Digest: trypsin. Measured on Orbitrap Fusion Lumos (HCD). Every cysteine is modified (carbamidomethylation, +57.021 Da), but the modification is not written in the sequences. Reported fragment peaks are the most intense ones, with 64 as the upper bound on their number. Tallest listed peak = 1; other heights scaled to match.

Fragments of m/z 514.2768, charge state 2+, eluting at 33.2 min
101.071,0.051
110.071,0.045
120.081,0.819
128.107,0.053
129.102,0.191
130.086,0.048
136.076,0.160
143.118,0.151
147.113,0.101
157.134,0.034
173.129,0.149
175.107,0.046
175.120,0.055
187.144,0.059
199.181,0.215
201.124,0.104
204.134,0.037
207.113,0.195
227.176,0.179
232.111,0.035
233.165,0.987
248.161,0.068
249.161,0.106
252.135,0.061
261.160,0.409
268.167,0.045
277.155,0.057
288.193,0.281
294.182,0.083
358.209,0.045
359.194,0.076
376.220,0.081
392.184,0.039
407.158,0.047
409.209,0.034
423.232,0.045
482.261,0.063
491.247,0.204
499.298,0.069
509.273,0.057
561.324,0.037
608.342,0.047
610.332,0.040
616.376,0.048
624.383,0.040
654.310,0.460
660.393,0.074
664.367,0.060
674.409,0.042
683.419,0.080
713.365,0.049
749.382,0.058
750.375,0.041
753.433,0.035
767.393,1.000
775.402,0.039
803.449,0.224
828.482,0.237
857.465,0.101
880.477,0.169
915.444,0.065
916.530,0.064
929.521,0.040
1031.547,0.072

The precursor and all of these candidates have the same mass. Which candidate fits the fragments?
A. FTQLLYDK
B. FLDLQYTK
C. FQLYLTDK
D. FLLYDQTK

D, which is FLLYDQTK.

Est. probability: 0.99
Assigned peaks: imm(Q) 101.071; imm(F) 120.081; y1-H2O 129.102; y1-NH3 130.086; imm(Y) 136.076; y1 147.113; internal LL-CO 199.181; internal LL 227.176; a2 233.165; y2 248.161; internal LY-CO 249.161; b2 261.160; internal LY 277.155; y3-H2O 358.209; y3-NH3 359.194; y3 376.220; internal LYD 392.184; internal YDQ 407.158; y4 491.247; y5 654.310; y6-H2O 749.382; y6-NH3 750.375; y6 767.393; y7 880.477